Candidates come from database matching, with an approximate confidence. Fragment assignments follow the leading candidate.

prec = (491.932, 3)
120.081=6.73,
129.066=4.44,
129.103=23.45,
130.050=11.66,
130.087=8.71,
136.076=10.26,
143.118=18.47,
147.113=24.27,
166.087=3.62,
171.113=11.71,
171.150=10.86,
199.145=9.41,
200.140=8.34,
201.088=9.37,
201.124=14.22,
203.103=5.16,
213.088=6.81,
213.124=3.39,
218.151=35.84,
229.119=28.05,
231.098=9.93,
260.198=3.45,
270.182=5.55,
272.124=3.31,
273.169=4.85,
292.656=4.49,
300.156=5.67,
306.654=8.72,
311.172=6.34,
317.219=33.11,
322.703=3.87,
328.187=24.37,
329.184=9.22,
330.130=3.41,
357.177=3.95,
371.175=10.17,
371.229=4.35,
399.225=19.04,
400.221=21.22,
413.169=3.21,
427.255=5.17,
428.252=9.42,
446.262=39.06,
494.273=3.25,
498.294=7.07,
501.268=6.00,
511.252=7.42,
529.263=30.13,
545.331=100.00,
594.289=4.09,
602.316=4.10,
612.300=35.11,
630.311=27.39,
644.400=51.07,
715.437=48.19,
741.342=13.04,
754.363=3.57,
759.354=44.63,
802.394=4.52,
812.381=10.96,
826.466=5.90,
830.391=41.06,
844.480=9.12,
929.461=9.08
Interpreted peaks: 147.113 y1 | 218.151 y2 | 317.219 y3 | 446.262 y4 | 545.331 y5 | 273.169 y5++ | 644.400 y6 | 322.703 y6++ | 715.437 y7 | 844.480 y8 | 200.140 b2 | 329.184 b3 | 400.221 b4 | 529.263 b5 | 630.311 b6 | 759.354 b7 | 830.391 b8 | 929.461 b9 | 129.103 y1-H2O | 130.087 y1-NH3 | 201.124 y2-NH3 | 428.252 y4-H2O | 826.466 y8-H2O | 311.172 b3-H2O | 511.252 b5-H2O | 612.300 b6-H2O | 306.654 b6-H2O++ | 741.342 b7-H2O | 371.175 b7-H2O++ | 812.381 b8-H2O | 501.268 a5 | 602.316 a6 | 802.394 a8 | 143.118 int. AV-CO | 171.113 int. AV | 171.150 int. VV-CO | 199.145 int. VV | 201.088 int. AE | 203.103 int. ET-CO | 213.088 int. ET-H2O | 229.119 int. VE | 231.098 int. ET | 270.182 int. AVV | 272.124 int. AEA | 300.156 int. EAV | 328.187 int. VVE | 330.130 int. EAE | 399.225 int. EAVV | 427.255 int. VVEV
Plausible peptides:
* KAEAETEAVVEVAK, 99%
Modifications: none
Formula: C63H108N16O24
Calculated mass: 1472.7722 Da
Share of listed intensity explained: 92%
Neutral mass: 1472.774 Da

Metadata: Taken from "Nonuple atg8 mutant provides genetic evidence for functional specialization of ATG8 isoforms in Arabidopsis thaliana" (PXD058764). The sample was sourced from Arabidopsis thaliana. Sample conditions: strain: Col-0; material: seedlings, 7-day-old; extract: streptavidin pull-down of biotinylated proteins, on-bead trypsin digest. The proteins had been digested by trypsin. Precursors were fragmented using HCD; instrument: Orbitrap Exploris 480.